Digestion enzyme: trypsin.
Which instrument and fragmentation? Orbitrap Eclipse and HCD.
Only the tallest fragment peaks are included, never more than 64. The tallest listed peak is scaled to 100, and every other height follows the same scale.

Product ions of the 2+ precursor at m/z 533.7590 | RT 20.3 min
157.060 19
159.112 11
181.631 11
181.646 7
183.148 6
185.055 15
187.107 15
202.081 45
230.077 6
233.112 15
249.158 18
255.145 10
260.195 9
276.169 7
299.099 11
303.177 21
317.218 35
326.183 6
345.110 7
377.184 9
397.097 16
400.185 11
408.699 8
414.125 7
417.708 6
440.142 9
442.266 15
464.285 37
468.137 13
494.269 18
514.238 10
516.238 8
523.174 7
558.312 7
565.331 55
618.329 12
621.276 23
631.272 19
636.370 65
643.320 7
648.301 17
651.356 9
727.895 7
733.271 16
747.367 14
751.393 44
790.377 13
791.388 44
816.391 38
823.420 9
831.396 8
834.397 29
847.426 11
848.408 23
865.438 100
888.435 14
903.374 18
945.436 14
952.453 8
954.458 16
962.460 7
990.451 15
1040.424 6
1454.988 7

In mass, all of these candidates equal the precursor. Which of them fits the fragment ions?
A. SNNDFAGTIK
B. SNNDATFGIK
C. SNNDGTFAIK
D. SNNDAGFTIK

Candidate B. Match counts for b and y ions: 5 for A, 8 for B, 5 for C and 6 for D.

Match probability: 99%
Peak assignments:
b2-NH3: 185.06
b2: 202.08
int ND: 230.08
y2: 260.20
b3-NH3: 299.10
y3: 317.22
b4-NH3: 414.13
y4: 464.29
y5: 565.33
y6: 636.37
b7-NH3: 733.27
y7: 751.39
y8-H2O: 847.43
y8-NH3: 848.41
y8: 865.44
b9-NH3: 903.37
y9-NH3: 962.46